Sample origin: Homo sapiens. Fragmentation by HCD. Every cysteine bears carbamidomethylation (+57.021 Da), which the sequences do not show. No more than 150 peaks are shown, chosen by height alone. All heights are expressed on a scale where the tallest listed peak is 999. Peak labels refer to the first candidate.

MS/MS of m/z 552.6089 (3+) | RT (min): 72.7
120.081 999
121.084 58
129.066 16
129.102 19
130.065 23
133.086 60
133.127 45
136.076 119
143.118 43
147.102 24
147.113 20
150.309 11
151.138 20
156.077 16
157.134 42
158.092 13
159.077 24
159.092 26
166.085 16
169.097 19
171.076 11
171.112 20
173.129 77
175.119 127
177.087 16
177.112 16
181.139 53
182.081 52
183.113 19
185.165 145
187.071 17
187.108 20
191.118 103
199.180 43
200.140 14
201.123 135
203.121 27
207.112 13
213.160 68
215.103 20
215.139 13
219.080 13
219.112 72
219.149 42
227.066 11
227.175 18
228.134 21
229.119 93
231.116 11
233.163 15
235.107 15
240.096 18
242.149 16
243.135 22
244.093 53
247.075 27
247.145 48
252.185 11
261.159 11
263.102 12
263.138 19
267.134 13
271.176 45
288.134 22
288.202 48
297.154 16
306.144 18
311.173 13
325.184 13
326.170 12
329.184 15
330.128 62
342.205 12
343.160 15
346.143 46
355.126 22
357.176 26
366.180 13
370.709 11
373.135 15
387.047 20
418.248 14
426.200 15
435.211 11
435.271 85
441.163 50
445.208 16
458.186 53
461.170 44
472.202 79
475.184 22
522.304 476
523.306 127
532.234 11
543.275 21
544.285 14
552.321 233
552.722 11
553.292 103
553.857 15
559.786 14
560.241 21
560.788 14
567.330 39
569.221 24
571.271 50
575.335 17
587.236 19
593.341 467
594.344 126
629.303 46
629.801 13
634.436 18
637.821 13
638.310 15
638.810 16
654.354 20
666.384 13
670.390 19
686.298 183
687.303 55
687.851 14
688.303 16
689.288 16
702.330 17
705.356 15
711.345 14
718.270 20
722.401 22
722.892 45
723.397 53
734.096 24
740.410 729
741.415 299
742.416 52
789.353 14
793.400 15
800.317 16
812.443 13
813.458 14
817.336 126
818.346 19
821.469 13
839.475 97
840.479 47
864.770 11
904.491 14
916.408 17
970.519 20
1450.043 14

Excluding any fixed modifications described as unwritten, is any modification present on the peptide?
No, none to report.

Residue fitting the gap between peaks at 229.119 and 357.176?
The gap equals 128.057 and corresponds to glutamine (Q), which has a residue mass of 128.059.

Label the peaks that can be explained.
175.12: y1 +R
288.20: y2 +I
435.27: y3 +F
522.30: y4 +S
593.34: y5 +A
740.41: y6 +F
370.71: y6++
839.48: y7 +V
970.52: y8 +M
543.28: y9++ +D
229.12: b2 +VE
357.18: b3 +Q
472.20: b4 +D
571.27: b5 +V
686.30: b6 +D
817.34: b7 +M
916.41: b8 +V
158.09: y1-NH3
271.18: y2-NH3
418.25: y3-NH3
575.34: y5-H2O
722.40: y6-H2O
821.47: y7-H2O
800.32: b7-NH3
201.12: a2
329.18: a3
159.08: AS internal
187.11: DV-CO internal
191.12: FA-CO internal
203.12: MV-CO internal
207.11: SF-CO internal
215.10: DV internal
219.08: DM-CO internal
219.11: FA internal
219.15: VF-CO internal
231.12: MV internal
233.16: FI-CO internal
235.11: SF internal
244.09: QD internal
247.08: DM internal
247.15: VF internal
261.16: FI internal
288.13: FAS-H2O internal
306.14: FAS internal
330.13: DVD internal
343.16: QDV internal
346.14: VDM internal
355.13: EQD-H2O internal
373.14: EQD internal
445.21: VDMV internal
458.19: QDVD internal
461.17: DVDM internal
120.08: F immonium
121.08: F immonium M+1
523.31: y4 M+1
594.34: y5 M+1
687.30: b6 M+1
688.30: b6 M+2
741.42: y6 M+1
742.42: y6 M+2
818.35: b7 M+1
840.48: y7 M+1

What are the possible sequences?
VEQDVDMVFASFIR, confident

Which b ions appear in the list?
b2, b3, b4, b5, b6, b7 and b8.